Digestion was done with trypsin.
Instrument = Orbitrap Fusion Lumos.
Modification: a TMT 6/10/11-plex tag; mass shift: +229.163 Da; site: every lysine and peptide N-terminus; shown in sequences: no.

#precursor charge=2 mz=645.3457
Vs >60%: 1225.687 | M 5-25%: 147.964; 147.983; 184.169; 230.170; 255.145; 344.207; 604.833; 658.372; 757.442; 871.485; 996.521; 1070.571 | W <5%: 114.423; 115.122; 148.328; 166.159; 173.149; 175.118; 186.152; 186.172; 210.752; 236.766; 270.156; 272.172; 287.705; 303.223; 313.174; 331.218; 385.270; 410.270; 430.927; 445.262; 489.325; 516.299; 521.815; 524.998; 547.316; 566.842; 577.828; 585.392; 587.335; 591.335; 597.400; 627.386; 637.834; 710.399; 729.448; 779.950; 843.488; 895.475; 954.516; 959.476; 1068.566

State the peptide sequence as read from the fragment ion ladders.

The 2+ precursor ion, m/z 645.3457, has neutral mass 1288.677 Da.

The y ions, taken from the C-terminus, build up from water plus a proton (19.018):
y1 175.118: +156.100 = R
y2 272.172: +97.054 = P
y? 959.476: +687.304 = a stretch that the mass alone does not identify
Whole peptide (MH+) minus the last y ion: 330.21 = T with the terminal +229.16

The b ladder begins at 1.007 (a proton) and is read from the N-terminus:
b1 331.218: +330.211 = T with the terminal +229.16
b2 445.262: +114.044 = N
b3 516.299: +71.037 = A
b4 587.335: +71.036 = A
b5 658.372: +71.037 = A
b6 757.442: +99.070 = V
b7 871.485: +114.043 = N
Step from the final b ion to the whole peptide (MH+ - H2O): 400.19 = a stretch that the mass alone does not identify

b 871.485 plus y 272.172 differs from the neutral mass plus two protons by 147.03 = M(+15.99)

TNAAAVNM[+15.9949]PR, calculated mass 1288.676 Da, is the peptide that was matched.

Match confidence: secure, 99%
Marked peaks:
y1	175.118
cleaved tag	230.170
y2-17	255.145
y2	272.172
a1	303.223
b1	331.218
b2	445.262
b3	516.299
b4	587.335
b5	658.372
y7-64	710.399
a6	729.448
b6	757.442
a7	843.488
b7	871.485
y9-64	895.475
b8-64	954.516
y9	959.476